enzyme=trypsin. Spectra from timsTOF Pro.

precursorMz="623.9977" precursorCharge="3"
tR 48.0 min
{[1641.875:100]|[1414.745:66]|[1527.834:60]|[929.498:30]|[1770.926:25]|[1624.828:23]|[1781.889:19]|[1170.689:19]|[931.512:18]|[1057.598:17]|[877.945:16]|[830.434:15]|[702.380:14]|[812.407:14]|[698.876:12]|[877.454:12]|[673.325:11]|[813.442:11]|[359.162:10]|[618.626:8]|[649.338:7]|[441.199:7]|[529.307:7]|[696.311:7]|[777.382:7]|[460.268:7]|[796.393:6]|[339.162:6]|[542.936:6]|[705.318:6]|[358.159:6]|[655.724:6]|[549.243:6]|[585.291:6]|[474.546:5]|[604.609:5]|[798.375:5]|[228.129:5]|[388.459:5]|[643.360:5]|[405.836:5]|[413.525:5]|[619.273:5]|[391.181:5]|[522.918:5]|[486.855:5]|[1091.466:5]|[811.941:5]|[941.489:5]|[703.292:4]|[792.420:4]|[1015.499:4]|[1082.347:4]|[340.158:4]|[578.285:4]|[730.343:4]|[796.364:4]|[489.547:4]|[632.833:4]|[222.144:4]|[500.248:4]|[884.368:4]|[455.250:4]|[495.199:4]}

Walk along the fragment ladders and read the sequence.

Precursor neutral mass is 1868.971 Da (m/z 623.9977, charge state 3+).

In the y series, reading runs from the C-terminus and begins at water plus a proton (19.018):
y 702.380: +683.362 = a stretch that the mass alone does not identify
y 830.434: +128.054 = Q
y 929.498: +99.064 = V
y 1057.598: +128.100 = K
y 1170.689: +113.091 = L/I
y 1414.745: +244.056 = a gap that may be D + E (this step gives no order)
y 1527.834: +113.089 = L/I
y 1641.875: +114.041 = N
y 1770.926: +129.051 = E
MH+ - last y ion: 99.05 = V

b ladder from the N-terminus, baseline proton = 1.007:
b 585.291: +584.284 = a stretch that the mass alone does not identify
b 941.489: +356.198 = a stretch that the mass alone does not identify

From b 585.291, y 1414.745 and the neutral mass: 129.05 = E
From b 585.291, y 1170.689 and the neutral mass: 115.01 = D

That gives VENLEDLKVQ[683.362 Da]; these steps do not settle the rest. Read L as L or I.

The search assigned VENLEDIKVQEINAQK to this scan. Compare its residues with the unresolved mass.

The gap of 683.362 is EINAQK, calculated 683.360.
The peptide's calculated mass is 1868.984 Da.

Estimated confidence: 99%
Peak identities:
1641.875 y(14)+
1414.745 y(12)+
1527.834 y(13)+
929.498 y(8)+
1770.926 y(15)+
1624.828 y(14)-NH3+
1170.689 y(10)+
1057.598 y(9)+
830.434 y(7)+
702.380 y(6)+
698.876 y(12)-H2O++
877.454 y(15)-NH3++
649.338 b(11)++
529.307 y(9)++
358.159 internal LED
585.291 b(5)+
643.360 y(11)++
941.489 b(8)+
796.364 b(7)-NH3+